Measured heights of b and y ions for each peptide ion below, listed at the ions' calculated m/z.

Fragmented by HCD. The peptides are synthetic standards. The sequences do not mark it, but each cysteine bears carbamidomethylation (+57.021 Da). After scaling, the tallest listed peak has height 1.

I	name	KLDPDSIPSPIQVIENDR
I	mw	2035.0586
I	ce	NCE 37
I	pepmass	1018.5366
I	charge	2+
m/z           Intensität    Zuordnung
175.119       0.14          y1
242.186       0.02          b2
290.146       0.01          y2
357.213       0.24          b3
404.189       0.08          y3
533.231       0.06          y4
569.293       0.04          b5
634.336       0.02          y11 2+
646.315       0.06          y5
656.325       0.04          b6
745.384       0.05          y6
769.409       0.09          b7
873.442       0.07          y7
1083.579      0.12          y9
1170.611      0.06          y10
1267.664      1.00          y11
1380.748      0.05          y12
1467.780      0.12          y13
1582.807      0.02          y14
1679.860      0.15          y15
1794.887      0.02          y16

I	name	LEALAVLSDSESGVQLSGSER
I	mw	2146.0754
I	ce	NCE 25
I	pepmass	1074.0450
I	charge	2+
m/z           Intensität    Zuordnung
175.119       0.11          y1
243.134       0.11          b2
304.162       0.07          y2
314.171       0.37          b3
391.194       0.05          y3
427.255       0.16          b4
448.215       0.26          y4
498.292       0.40          b5
535.247       0.52          y5
597.361       0.86          b6
648.331       0.30          y6
710.445       0.37          b7
775.868       0.03          y15 2+
776.390       0.54          y7
797.477       0.10          b8
825.402       0.02          y16 2+
860.921       0.09          y17 2+
875.458       0.09          y8
912.504       0.08          b9
917.463       0.04          y18 2+
932.480       0.33          y9
952.982       0.04          y19 2+
999.536       0.07          b10
1019.512      0.41          y10
1128.578      0.06          b11
1148.554      0.18          y11
1215.610      0.07          b12
1235.586      0.31          y12
1272.632      0.03          b13
1350.613      0.37          y13
1371.700      0.10          b14
1437.645      1.00          y14
1499.759      0.05          b15
1550.729      0.83          y15
1612.843      0.05          b16
1649.798      0.29          y16
1699.875      0.02          b17
1720.835      0.16          y17
1833.919      0.01          y18

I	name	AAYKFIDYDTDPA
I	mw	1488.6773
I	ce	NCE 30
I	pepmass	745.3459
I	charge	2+
m/z           Intensität    Zuordnung
143.081       0.02          b2
187.108       1.00          y2
302.135       0.08          y3
306.145       0.02          b3
434.240       0.04          b4
581.308       0.10          b5
694.392       0.10          b6
809.419       0.08          b7
972.483       0.04          b8
1087.510      0.03          b9
1303.584      0.15          b11

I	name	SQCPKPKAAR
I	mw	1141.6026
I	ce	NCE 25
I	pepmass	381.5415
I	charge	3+
m/z           Intensität    Zuordnung
175.119       0.05          y1
216.098       0.25          b2
271.674       0.06          y5 2+
317.193       0.05          y3
335.722       0.07          y6 2+
376.129       0.04          b3
384.248       0.36          y7 2+
445.288       0.03          y4
464.263       1.00          y8 2+
528.293       0.05          y9 2+
542.341       0.26          y5
670.436       0.03          y6
767.489       0.02          y7

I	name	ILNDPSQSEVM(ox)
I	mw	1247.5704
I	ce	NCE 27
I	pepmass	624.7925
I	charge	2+
m/z           Intensität    Zuordnung
166.053       1.00          y1
227.175       0.11          b2
265.122       0.41          y2
341.218       0.04          b3
456.245       0.09          b4
481.196       0.09          y4
609.255       0.02          y5
640.330       0.02          b6
768.389       0.09          b7
793.340       0.12          y7
855.421       0.04          b8
908.367       0.02          y8
984.463       0.23          b9
1022.410      0.02          y9
1083.532      0.20          b10

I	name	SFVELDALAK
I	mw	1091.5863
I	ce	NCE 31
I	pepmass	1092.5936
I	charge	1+
m/z           Intensität    Zuordnung
147.113       0.09          y1
218.150       0.19          y2
235.108       0.66          b2
331.234       0.31          y3
334.176       0.64          b3
402.271       1.00          y4
463.219       0.83          b4
517.298       0.54          y5
576.303       0.32          b5
630.382       0.50          y6
691.330       0.48          b6
759.425       0.30          y7
762.367       0.88          b7
858.493       0.19          y8
875.451       0.30          b8

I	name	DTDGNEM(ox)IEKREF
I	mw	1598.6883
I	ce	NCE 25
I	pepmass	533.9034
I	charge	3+
m/z           Intensität    Zuordnung
217.082       0.20          b2
332.109       0.02          b3
451.230       0.01          y3
484.747       0.02          y7 2+
549.268       0.05          y8 2+
579.325       0.02          y4
606.290       0.05          y9 2+
634.801       0.36          y10 2+
692.314       1.00          y11 2+
742.838       0.02          y12 2+

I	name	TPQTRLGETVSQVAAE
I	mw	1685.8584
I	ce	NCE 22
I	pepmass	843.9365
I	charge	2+
m/z           Intensität    Zuordnung
148.060       0.08          y1
199.108       0.02          b2
219.098       0.12          y2
290.135       0.12          y3
327.166       0.02          b3
389.203       0.14          y4
428.214       0.01          b4
492.759       0.02          b9 2+
517.262       0.04          y5
542.293       0.04          b10 2+
584.315       0.07          b5
585.809       0.02          b11 2+
604.294       0.15          y6
649.839       0.52          b12 2+
697.399       0.09          b6
699.373       1.00          b13 2+
703.362       0.03          y7
734.891       0.97          b14 2+
744.886       0.06          y14 2+
754.421       0.05          b7
770.410       0.66          b15 2+
793.413       0.06          y15 2+
804.410       0.04          y8
883.463       0.11          b8
984.511       0.05          b9
990.474       0.02          y10
1083.579      0.30          b10
1103.558      0.02          y11
1170.611      0.08          b11
1259.659      0.01          y12
1298.670      0.14          b12
1360.707      0.03          y13
1397.738      0.11          b13
1468.775      0.03          b14